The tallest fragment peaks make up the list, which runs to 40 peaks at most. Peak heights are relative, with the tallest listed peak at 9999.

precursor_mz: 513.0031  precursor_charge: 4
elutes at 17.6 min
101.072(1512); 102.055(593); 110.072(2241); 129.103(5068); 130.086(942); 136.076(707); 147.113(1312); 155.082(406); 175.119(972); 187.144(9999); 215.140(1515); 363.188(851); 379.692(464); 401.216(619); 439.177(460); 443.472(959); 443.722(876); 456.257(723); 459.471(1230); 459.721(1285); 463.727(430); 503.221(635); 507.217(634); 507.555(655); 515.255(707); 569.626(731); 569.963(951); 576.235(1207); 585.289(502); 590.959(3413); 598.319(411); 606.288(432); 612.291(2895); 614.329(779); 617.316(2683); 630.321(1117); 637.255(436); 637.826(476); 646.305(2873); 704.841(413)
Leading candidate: TLPGM(ox)HHPIQM(ox)KPADSEK [probable, 90%]
Calculated monoisotopic mass: 2047.9819 Da | Mass error: +0.7 ppm | Explained intensity: 65% | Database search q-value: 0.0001 | Protein: CUGBP Elav-like family member 2 (Celf2, Q9Z0H4) | Protein positions: 108-125 | Species: Mus musculus | Neutral mass: 2047.983 Da | Order not fixed by the main ion series: T1-L2, P3-H7, P8-K12, P13-D15, S16-E17
Peak assignments:
101.072  Imm-Q
102.055  Imm-E
110.072  Imm-H
129.103  y1-H2O
130.086  y1-NH3
147.113  y1
155.082  int PG
187.144  a2
215.140  b2
363.188  y3
439.177  int PGM(ox)H
459.471  y16^4
459.721  y16^4+i
576.235  int PGM(ox)HH
598.319  y11-CH4SO^2
612.291  y16^3
630.321  y11^2
646.305  y6

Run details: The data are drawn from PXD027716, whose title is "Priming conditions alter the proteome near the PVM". Source organism: Mus musculus. Sample conditions: strain: T. gondii ME49 expressing GFP and luciferase; material: bone marrow-derived dendritic cells; treatment: Toxoplasma gondii infection; time: 2 h post-infection. The enzyme used for digestion was trypsin. Instrument: Q Exactive HF, HCD.